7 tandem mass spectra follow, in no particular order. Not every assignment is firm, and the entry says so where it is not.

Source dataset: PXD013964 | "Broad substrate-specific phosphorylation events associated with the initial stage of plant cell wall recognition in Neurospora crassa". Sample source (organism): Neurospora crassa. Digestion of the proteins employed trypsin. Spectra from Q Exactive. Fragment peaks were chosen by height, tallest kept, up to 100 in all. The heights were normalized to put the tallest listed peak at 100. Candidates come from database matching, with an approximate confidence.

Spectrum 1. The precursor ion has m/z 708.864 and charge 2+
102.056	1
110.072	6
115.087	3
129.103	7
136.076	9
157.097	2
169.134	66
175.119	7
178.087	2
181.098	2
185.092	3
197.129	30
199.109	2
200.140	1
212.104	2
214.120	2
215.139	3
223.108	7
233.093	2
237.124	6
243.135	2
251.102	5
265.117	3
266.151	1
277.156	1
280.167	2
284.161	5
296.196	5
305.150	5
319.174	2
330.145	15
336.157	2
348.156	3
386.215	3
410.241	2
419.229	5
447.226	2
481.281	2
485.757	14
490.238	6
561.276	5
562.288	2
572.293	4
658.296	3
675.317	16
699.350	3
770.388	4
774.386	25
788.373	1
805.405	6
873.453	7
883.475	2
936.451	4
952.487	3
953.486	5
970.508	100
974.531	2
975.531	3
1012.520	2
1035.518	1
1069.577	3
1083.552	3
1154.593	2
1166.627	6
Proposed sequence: YSPVPVVNAGNGSR, 0.99
Molecular formula: C61H97N19O20
Matched intensity: 79%
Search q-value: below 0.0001
Fragment assignments: [(136.076, "Y immonium"), (157.097, "internal SP-CO"), (169.134, "internal PV-CO"), (175.119, "y(1)"), (185.092, "internal SP"), (197.129, "internal PV"), (214.120, "internal VN"), (223.108, "a(2)"), (233.093, "b(2)-H2O"), (251.102, "b(2)"), (266.151, "internal SPV-H2O"), (284.161, "internal SPV"), (296.196, "internal VPV"), (319.174, "y(3)"), (330.145, "b(3)-H2O"), (348.156, "b(3)"), (410.241, "internal PVVN"), (419.229, "a(4)"), (447.226, "b(4)"), (481.281, "internal PVVNA"), (485.757, "y(10)++"), (490.238, "y(5)"), (561.276, "y(6)"), (658.296, "y(7)-NH3"), (675.317, "y(7)"), (774.386, "y(8)"), (873.453, "y(9)"), (953.486, "y(10)-NH3"), (970.508, "y(10)"), (1069.577, "y(11)"), (1166.627, "y(12)")]

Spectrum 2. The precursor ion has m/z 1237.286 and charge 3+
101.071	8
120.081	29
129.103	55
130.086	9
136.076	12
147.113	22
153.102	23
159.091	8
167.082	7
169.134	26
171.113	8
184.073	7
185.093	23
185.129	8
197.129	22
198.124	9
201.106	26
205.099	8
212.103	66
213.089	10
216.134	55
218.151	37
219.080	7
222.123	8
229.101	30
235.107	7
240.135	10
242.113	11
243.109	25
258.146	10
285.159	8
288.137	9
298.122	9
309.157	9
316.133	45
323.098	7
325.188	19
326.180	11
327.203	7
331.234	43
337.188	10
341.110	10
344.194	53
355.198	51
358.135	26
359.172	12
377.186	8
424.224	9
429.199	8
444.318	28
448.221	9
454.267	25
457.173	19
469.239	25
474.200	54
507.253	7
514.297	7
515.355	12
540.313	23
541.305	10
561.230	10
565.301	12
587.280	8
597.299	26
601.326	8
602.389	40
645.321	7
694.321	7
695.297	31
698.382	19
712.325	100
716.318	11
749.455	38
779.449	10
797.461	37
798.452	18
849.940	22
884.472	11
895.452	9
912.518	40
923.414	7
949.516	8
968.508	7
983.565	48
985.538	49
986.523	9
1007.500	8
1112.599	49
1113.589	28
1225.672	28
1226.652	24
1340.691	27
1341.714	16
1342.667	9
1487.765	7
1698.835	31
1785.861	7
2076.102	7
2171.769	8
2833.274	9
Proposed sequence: QPVSAVSTPSGQTVNQDPMSPNFDIEAYFSALLAK, 0.90
Molecular formula: C164H253N41O55S
Matched intensity: 43%
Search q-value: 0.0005
Fragment assignments: [(101.071, "a(1)"), (120.081, "F immonium"), (129.103, "y(1)-H2O"), (130.086, "y(1)-NH3"), (136.076, "Y immonium"), (147.113, "y(1)"), (198.124, "a(2)"), (218.151, "y(2)"), (240.135, "internal VSA-H2O"), (242.113, "internal PSG"), (258.146, "internal VSA"), (298.122, "internal PMS-H2O"), (316.133, "internal PMS"), (325.188, "b(3)"), (331.234, "y(3)"), (355.198, "internal PVSA"), (358.135, "internal NQD"), (359.172, "internal PNF"), (429.199, "internal DIEA"), (444.318, "y(4)"), (454.267, "internal PVSAV"), (474.200, "internal PNFD"), (515.355, "y(5)"), (565.301, "b(6)-NH3"), (587.280, "internal PNFDI"), (602.389, "y(6)"), (749.455, "y(7)"), (849.940, "y(15)++"), (912.518, "y(8)"), (983.565, "y(9)"), (1007.500, "y(18)++"), (1112.599, "y(10)"), (1225.672, "y(11)"), (1340.691, "y(12)"), (1487.765, "y(13)")]

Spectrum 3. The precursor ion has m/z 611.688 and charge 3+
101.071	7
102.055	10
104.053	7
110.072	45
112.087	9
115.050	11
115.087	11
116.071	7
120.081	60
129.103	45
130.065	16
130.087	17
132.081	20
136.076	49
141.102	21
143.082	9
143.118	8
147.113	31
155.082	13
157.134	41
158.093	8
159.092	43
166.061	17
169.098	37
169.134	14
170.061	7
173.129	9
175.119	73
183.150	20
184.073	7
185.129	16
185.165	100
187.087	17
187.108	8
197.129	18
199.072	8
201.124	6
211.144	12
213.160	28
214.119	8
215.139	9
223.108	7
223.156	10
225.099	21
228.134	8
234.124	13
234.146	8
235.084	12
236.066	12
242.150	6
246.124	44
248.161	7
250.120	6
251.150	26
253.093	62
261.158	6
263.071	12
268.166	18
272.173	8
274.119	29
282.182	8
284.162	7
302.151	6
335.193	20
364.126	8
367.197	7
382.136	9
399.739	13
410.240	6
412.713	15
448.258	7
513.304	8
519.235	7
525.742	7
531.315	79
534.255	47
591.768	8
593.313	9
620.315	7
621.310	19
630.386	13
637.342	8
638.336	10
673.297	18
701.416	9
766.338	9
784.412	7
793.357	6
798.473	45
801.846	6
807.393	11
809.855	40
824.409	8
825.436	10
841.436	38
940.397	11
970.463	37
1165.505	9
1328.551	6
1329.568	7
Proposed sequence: AAVNPSTLAPLPAVPVSTK, 0.99
Molecular formula: C83H141N21O25
Matched intensity: 18%
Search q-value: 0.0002
Fragment assignments: [(115.087, "a(2)"), (116.071, "y(2)-NH3++"), (129.103, "y(1)-H2O"), (130.087, "y(1)-NH3"), (143.082, "b(2)"), (147.113, "y(1)"), (242.150, "b(3)"), (248.161, "y(2)"), (335.193, "y(3)"), (399.739, "y(8)++"), (513.304, "y(5)-H2O"), (531.315, "y(5)"), (630.386, "y(6)"), (701.416, "y(7)"), (798.473, "y(8)")]

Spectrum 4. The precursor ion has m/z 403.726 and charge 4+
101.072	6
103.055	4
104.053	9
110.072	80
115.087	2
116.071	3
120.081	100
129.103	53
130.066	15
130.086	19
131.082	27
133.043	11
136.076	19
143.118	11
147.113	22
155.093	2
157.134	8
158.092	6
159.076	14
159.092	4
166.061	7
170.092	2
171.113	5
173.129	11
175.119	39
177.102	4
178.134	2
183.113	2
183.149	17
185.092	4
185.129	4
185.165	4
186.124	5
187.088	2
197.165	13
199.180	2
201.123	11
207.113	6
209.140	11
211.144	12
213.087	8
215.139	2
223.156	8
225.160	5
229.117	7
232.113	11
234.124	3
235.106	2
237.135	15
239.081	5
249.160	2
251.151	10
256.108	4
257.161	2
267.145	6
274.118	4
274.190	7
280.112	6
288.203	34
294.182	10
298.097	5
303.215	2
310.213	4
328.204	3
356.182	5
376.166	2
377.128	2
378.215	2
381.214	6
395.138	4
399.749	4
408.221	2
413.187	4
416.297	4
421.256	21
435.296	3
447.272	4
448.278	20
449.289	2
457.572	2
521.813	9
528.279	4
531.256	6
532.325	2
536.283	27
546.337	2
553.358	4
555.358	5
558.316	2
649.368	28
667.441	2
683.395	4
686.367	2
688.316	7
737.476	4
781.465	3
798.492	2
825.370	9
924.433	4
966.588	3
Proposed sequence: KLPLVHVHC(+57.02)FSFK, 0.99
Molecular formula: C77H118N20O16S
Matched intensity: 38%
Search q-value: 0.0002
Fragment assignments: [(110.072, "H immonium"), (120.081, "F immonium"), (129.103, "y(1)-H2O"), (130.086, "y(1)-NH3"), (133.043, "C(cam) immonium"), (147.113, "y(1)"), (225.160, "b(2)-NH3"), (294.182, "y(2)"), (310.213, "internal PLV"), (377.128, "internal C(+57.02)FS-H2O"), (381.214, "y(3)"), (395.138, "internal C(+57.02)FS"), (413.187, "y(6)++"), (435.296, "b(4)-NH3"), (447.272, "internal PLVH"), (449.289, "internal LVHV"), (457.572, "y(11)+++"), (528.279, "y(4)"), (531.256, "y(8)++"), (546.337, "internal PLVHV"), (683.395, "internal PLVHVH"), (688.316, "y(5)"), (825.370, "y(6)"), (924.433, "y(7)")]

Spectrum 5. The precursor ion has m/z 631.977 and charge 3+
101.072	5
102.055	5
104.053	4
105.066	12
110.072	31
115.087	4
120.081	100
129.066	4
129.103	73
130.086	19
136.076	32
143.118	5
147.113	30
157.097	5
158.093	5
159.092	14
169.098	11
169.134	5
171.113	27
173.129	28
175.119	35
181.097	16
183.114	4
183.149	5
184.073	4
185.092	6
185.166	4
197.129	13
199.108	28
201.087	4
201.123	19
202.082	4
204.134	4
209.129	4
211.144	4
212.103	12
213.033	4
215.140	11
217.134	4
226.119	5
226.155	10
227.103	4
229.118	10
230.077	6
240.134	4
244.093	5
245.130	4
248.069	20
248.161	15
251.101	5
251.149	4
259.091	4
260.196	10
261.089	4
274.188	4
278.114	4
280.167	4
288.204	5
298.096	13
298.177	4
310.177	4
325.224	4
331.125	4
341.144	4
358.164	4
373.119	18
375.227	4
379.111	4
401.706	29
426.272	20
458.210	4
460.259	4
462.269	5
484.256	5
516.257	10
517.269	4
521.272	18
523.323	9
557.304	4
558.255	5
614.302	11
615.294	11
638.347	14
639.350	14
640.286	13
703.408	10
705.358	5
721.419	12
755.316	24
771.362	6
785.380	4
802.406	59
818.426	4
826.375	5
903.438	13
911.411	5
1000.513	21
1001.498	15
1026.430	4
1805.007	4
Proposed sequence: KPTVPPTFDGVDYNDTK, 0.99
Molecular formula: C85H128N20O29
Matched intensity: 36%
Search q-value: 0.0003
Fragment assignments: [(105.066, "b(2)-NH3++"), (120.081, "F immonium"), (129.103, "y(1)-H2O"), (130.086, "y(1)-NH3"), (136.076, "Y immonium"), (147.113, "y(1)"), (209.129, "b(2)-NH3"), (226.155, "b(2)"), (248.161, "y(2)"), (280.167, "internal PTV-H2O"), (298.177, "internal PTV"), (310.177, "b(3)-NH3"), (331.125, "internal NDT"), (426.272, "b(4)"), (523.323, "b(5)"), (558.255, "internal PPTFD"), (640.286, "y(5)"), (703.408, "b(7)-H2O"), (721.419, "b(7)"), (755.316, "y(6)"), (826.375, "y(15)-NH3++"), (911.411, "y(8)"), (1026.430, "y(9)")]

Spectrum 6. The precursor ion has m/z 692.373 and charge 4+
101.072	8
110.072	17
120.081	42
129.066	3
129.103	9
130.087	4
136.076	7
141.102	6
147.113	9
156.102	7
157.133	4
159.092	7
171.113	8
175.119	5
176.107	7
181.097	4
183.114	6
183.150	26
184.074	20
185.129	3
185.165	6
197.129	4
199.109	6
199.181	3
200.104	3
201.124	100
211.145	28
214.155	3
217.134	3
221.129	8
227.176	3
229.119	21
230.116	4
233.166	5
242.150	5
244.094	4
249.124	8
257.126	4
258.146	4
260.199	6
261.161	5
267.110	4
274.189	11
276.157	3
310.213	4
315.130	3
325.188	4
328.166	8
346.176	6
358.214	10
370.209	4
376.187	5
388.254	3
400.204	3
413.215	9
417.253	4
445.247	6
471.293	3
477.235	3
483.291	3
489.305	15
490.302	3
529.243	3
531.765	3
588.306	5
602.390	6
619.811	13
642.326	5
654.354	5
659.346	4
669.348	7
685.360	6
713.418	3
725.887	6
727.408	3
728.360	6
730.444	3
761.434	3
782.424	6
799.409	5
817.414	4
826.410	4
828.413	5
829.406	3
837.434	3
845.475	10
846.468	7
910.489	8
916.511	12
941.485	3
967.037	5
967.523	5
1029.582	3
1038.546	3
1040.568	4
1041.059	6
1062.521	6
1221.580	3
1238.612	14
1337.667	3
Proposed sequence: DIFTPLFLGAQLLVPSREDIQHEK, 0.99
Molecular formula: C127H200N32O37
Matched intensity: 64%
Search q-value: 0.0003
Fragment assignments: [(101.072, "Q immonium"), (110.072, "H immonium"), (120.081, "F immonium"), (129.066, "internal GA"), (129.103, "y(1)-H2O"), (130.087, "y(1)-NH3"), (147.113, "y(1)"), (171.113, "internal LG"), (181.097, "y(4)+++"), (183.150, "internal PL-CO"), (197.129, "internal VP"), (199.109, "internal TP"), (199.181, "internal LL-CO"), (200.104, "internal AQ"), (201.124, "a(2)"), (211.145, "internal PL"), (214.155, "internal QL-CO"), (221.129, "internal FT-CO"), (227.176, "internal LL"), (229.119, "b(2)"), (233.166, "internal IF-CO"), (242.150, "internal QL"), (249.124, "internal FT"), (257.126, "internal GAQ"), (258.146, "y(2)-H2O"), (261.161, "internal IF"), (267.110, "internal HE"), (276.157, "y(2)"), (310.213, "internal LVP"), (328.166, "internal FTP-H2O"), (346.176, "internal FTP"), (358.214, "internal PLF"), (370.209, "internal LGAQ"), (376.187, "b(3)"), (413.215, "y(3)"), (477.235, "b(4)"), (619.811, "y(10)++"), (654.354, "y(5)"), (669.348, "y(11)++"), (725.887, "y(12)++"), (782.424, "y(13)++"), (846.468, "y(14)++"), (910.489, "y(16)++"), (967.037, "y(17)++"), (1040.568, "y(18)++"), (1221.580, "y(10)-NH3"), (1238.612, "y(10)"), (1337.667, "y(11)")]

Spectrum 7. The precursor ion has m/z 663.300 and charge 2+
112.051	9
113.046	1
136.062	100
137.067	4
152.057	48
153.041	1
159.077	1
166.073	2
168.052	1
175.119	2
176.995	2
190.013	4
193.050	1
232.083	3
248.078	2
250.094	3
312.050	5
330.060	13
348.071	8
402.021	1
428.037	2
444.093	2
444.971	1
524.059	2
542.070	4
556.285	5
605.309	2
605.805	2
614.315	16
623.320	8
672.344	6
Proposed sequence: SASART(+79.97)PGAGSQR, 0.65; else SAS(+79.97)ARTPGAGSQR, 0.20
Same sequence; the site is what is uncertain.
Fragment assignments under the best match: [(159.077, "b(2)"), (175.119, "y(1)"), (556.285, "b(6)-H3PO4"), (614.315, "precursor-H3PO4++"), (672.344, "y(7)")]